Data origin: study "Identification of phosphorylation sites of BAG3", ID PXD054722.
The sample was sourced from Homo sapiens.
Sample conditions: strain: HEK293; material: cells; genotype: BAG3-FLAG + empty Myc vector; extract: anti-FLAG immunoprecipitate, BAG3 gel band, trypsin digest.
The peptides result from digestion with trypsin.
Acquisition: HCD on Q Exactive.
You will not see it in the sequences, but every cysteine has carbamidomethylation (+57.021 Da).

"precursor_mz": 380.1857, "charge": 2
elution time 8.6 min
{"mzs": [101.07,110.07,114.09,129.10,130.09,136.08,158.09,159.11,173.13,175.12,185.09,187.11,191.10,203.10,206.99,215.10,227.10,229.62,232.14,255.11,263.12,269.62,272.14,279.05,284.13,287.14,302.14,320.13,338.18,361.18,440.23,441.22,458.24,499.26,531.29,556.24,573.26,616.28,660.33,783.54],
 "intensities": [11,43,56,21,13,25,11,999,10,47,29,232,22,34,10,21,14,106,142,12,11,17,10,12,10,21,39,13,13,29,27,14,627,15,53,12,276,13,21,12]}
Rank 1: SVDPEGR
Reliability: 98%
Modified residues: none
Theoretical neutral mass: 758.3559 Da
Bond coverage: 5 of 6
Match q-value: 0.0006
Protein: BAG family molecular chaperone regulator 3 (BAG3, O95817)
Position in protein: 467-473
Neutral mass: 758.357 Da
Annotated peaks: y1-NH3 = 158.09, a2 = 159.11, y1 = 175.12, b2 = 187.11, internal VD = 215.10, y4++ = 229.62, y2 = 232.14, b3-H2O = 284.13, y5++ = 287.14, b3 = 302.14, y3 = 361.18, y4-H2O = 440.23, y4 = 458.24, y5-NH3 = 556.24, y5 = 573.26